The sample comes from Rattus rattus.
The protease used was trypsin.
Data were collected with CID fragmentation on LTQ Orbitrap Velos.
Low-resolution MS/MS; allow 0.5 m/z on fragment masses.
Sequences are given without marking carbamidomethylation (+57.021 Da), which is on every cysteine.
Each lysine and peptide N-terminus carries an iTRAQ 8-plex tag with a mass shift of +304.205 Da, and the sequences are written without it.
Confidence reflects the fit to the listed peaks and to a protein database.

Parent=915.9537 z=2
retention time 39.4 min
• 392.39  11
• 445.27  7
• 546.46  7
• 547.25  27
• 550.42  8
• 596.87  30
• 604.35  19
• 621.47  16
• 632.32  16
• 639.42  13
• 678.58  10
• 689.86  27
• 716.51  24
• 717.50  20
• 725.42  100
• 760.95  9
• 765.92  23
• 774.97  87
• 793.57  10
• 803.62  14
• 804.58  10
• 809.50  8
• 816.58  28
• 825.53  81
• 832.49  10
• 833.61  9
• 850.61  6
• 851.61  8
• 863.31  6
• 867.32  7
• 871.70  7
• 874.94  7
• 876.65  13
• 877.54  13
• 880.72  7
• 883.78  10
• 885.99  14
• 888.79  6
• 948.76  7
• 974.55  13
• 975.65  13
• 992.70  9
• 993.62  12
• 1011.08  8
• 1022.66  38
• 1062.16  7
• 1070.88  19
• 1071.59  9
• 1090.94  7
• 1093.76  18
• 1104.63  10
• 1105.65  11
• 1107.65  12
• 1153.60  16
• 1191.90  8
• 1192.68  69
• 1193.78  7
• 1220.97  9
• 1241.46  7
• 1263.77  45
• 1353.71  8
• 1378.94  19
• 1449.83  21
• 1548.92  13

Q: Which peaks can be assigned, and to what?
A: y6 = 639.42 | y8 +AV = 809.50 | y11 +DTQ = 1153.60 | b1 +S = 392.39 | b5 = 678.58 | b6 +D = 793.57 | b8 +TQ = 1022.66 | b9 +A = 1093.76 | b10 +V = 1192.68 | b11 +A = 1263.77 | b13 +DA = 1449.83 | b14 +V = 1548.92 | y5-H2O = 550.42 | y6-H2O = 621.47 | b7-H2O = 876.65 | b10 13C = 1193.78

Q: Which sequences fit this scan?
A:
1) SGSAADTQAVADAVTY 99%

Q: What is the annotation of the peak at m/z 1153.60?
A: m/z 1153.60 represents y11, namely the last 11 residues (DTQAVADAVTY), charge 1+.

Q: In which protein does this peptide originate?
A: Proteasome subunit beta type-6 (Psmb6, P28073, Rattus norvegicus), residues 79 to 94 (not unique: other genes encoding it, 1).

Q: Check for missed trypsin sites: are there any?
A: None.

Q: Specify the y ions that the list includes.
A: y6, y8 and y11.